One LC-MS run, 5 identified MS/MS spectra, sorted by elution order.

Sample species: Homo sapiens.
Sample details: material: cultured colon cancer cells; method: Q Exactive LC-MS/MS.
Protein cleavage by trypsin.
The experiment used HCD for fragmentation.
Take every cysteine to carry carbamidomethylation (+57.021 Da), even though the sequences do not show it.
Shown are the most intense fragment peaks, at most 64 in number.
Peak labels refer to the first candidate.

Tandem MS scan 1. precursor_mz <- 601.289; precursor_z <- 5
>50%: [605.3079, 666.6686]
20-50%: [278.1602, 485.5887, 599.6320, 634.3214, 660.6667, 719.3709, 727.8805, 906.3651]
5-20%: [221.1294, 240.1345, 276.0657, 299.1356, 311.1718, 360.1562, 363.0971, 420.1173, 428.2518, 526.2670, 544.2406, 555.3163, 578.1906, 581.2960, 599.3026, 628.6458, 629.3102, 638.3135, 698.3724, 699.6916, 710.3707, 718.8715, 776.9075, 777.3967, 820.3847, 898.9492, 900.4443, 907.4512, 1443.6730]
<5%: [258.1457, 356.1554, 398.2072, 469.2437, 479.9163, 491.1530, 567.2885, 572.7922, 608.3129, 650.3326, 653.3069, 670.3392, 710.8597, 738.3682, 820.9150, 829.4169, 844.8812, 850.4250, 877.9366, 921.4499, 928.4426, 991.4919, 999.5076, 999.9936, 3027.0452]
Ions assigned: 555.3163 y4; 278.1602 y4^2; 670.3392 y5; 581.2960 y10^2; 727.8805 y12^2; 485.5887 y12^3; 907.4512 y15^2; 605.3079 y15^3; 634.3214 y16^3; 999.5076 y17^2; 666.6686 y17^3; 699.6916 y18^3; 820.3847 y21^3; 258.1457 b3; 906.3651 b10; 653.3069 y5-NH3; 572.7922 y10-NH3^2; 718.8715 y12-H2O^2; 719.3709 y12-NH3^2; 850.4250 y14-NH3^2; 898.9492 y15-NH3^2; 1443.6730 y27-NH3^2; 240.1345 b3-H2O; 311.1718 b4-H2O; 398.2072 b5-H2O; 469.2437 b6-H2O; 526.2670 b7-H2O; 276.0657 internal-CD; 360.1562 internal-PFN(deam); 363.0971 internal-SCD; 420.1173 internal-GSCD; 544.2406 internal-PSPFN(deam)
Leading candidate: VASASAGSCDVPSPFN(deam)HRPGSHLDSHRR, probability 0.90
Formula: C124H192N44O42S | Calculated mass: 3001.3961 Da | Bonds covered: 10 of 27 | Stretches of unproven order: V1-S3, A4-G7, S8-D10, P14-N16, H17-R18, P19-L23, S25-R28

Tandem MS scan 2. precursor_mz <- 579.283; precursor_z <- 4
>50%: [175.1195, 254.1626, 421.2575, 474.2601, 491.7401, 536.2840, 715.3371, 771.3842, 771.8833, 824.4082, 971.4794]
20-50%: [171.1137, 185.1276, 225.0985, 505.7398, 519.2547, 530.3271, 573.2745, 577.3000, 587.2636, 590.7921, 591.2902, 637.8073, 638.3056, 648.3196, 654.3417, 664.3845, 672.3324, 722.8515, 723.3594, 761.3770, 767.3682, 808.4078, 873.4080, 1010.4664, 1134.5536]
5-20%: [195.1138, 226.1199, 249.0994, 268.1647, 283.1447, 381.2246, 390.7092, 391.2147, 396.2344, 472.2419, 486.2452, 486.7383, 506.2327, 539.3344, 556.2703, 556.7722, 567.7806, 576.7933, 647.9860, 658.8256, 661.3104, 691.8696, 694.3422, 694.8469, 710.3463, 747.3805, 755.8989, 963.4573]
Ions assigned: 175.1195 y1; 421.2575 y3; 536.2840 y4; 664.3845 y5; 824.4082 y6; 971.4794 y7; 486.2452 y7^2; 1134.5536 y8; 567.7806 y8^2; 647.9860 y14^3; 715.3371 y16^3; 171.1137 b2; 590.7921 b10^2; 672.3324 b11^2; 519.2547 y4-NH3; 591.2902 b10^2 M+1; 648.3196 y14^3 M+1
Leading candidate: GLSDKQREEHYFCKDFVR, probability 0.99
Formula: C101H152N30O31S | Calculated mass: 2313.0960 Da | Bonds covered: 9 of 17 | Stretches of unproven order: G1-L2, S3-D4, K5-H10, F16-V17

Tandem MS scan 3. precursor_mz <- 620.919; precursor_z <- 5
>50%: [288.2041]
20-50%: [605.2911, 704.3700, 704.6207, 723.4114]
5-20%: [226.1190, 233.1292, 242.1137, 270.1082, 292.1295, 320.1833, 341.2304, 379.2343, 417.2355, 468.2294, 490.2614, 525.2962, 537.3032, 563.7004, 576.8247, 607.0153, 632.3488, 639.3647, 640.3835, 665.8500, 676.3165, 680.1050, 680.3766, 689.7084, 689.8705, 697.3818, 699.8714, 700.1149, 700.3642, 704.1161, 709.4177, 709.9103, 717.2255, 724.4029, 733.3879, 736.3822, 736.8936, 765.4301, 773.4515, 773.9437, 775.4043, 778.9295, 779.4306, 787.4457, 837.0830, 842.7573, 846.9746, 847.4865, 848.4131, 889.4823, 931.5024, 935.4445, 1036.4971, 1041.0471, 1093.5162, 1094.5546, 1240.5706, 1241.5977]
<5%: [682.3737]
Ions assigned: 288.2041 y2; 490.2614 y4; 605.2911 y5; 733.3879 y6; 848.4131 y7; 935.4445 y8; 468.2294 y8^2; 1036.4971 y9; 1093.5162 y10; 1240.5706 y11; 676.3165 y12-NH3^2; 270.1082 b3-H2O
Leading candidate: GTEPGPIRPSHRPGPPVQFGTSDKDSDLR, probability 0.90
Formula: C133H210N42O44 | Calculated mass: 3099.5486 Da | Bonds covered: 9 of 28 | Stretches of unproven order: G1-Q18, S26-D27, L28-R29

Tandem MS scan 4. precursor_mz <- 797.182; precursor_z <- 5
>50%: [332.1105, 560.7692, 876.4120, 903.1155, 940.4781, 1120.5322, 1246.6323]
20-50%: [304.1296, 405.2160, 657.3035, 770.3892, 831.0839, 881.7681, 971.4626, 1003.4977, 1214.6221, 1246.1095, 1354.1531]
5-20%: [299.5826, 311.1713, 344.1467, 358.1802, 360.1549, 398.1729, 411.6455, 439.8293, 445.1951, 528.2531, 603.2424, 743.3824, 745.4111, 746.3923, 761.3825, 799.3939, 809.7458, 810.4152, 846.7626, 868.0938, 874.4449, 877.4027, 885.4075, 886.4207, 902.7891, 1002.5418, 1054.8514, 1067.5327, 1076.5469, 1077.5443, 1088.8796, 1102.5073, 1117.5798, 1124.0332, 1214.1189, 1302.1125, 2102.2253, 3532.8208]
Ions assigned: 745.4111 y7; 874.4449 y8; 1002.5418 y9; 1117.5798 y10; 1003.4977 y18^2; 1067.5327 y19^2; 1246.1095 y22^2; 831.0839 y22^3; 902.7891 y24^3; 940.4781 y25^3; 1054.8514 y28^3; 398.1729 b3; 1214.1189 y22-CH4SO^2; 332.1105 internal-TDD; 344.1467 internal-DDI; 358.1802 internal-PM(ox)L; 445.1951 internal-TDDI; 1214.6221 y22-CH4SO^2 M+1
Leading candidate: SYFSSFTDDIISQPM(ox)LKGEKSDEDKDKEGEALEVK, probability 0.90
Formula: C172H269N41O65S | Calculated mass: 3980.8725 Da | Bonds covered: 11 of 34 | Stretches of unproven order: S1-F3, S4-T7, D8-I10, S12-Q13, P14-L16, G18-K25, G29-K35

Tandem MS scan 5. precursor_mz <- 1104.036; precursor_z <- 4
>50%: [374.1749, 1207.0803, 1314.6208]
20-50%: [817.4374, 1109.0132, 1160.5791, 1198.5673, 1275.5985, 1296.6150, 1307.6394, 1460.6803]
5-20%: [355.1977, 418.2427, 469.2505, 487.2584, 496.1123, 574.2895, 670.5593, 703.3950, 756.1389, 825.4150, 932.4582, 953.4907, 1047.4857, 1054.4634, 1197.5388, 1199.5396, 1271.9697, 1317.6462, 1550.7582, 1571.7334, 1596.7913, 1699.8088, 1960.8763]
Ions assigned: 418.2427 y3; 703.3950 y5; 817.4374 y6; 932.4582 y7; 1047.4857 y8; 1160.5791 y9; 1275.5985 y10; 1460.6803 y12; 1109.0132 y19^2; 1207.0803 y21^2; 1314.6208 b12; 1571.7334 y13-NH3; 1198.5673 y21-NH3^2; 1197.5388 b11-H2O; 1296.6150 b12-H2O; 355.1977 internal-PVGT; 374.1749 internal-PEF; 487.2584 internal-PEFI; 574.2895 internal-PEFIS
Leading candidate: DLDQDGDKQLSVPEFISLPVGTVENQQGQDIDDNWVKDR, probability 0.90
Formula: C189H294N52O70 | Calculated mass: 4412.1044 Da | Bonds covered: 11 of 38 | Stretches of unproven order: D1-V12, P13-L18, P19-V20, G21-Q27, G28-Q29, W35-V36, K37-R39